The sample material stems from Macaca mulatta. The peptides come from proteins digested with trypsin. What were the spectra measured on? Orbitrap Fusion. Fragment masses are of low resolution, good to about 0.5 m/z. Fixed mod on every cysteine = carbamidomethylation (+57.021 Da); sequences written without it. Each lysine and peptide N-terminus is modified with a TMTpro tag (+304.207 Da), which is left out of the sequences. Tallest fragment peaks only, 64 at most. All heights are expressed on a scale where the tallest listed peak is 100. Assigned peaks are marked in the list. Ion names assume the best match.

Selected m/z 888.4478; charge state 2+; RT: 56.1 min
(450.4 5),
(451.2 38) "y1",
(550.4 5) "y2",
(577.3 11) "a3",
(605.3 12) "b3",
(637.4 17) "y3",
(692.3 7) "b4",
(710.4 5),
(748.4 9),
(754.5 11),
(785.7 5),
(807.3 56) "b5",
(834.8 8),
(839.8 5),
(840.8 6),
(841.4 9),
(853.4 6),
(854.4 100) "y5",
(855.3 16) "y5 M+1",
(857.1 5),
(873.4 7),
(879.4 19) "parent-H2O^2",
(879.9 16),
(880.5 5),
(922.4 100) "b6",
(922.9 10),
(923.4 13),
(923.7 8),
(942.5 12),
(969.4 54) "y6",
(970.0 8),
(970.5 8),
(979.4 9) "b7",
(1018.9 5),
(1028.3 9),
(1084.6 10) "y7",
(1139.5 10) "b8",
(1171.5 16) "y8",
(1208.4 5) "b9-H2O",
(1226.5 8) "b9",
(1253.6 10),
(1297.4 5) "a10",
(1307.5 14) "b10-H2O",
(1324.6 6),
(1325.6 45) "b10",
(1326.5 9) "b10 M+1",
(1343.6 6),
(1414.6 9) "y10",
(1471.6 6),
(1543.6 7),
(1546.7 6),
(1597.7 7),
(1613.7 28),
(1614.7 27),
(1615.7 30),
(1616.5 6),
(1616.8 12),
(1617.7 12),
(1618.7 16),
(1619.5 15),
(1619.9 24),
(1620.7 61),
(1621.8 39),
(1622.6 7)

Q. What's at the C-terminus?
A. It is lysine (K).

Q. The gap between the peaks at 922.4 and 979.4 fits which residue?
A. Peak-to-peak difference 57.0; matches glycine (G), residue mass 57.0.

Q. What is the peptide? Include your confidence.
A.
- GGWSDDGCSVK (99%)

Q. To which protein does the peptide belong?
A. Adhesion G-protein coupled receptor G2 (EGK_20311, A0A8J8Y8Z3), residues 582 to 592.

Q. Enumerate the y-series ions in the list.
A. y1, y2, y3, y5, y6, y7, y8 and y10.

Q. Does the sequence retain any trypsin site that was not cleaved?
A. No, none.

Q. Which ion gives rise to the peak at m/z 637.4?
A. m/z: 637.4 | Ion: y3 | Description: the last 3 residues (SVK), charge 1+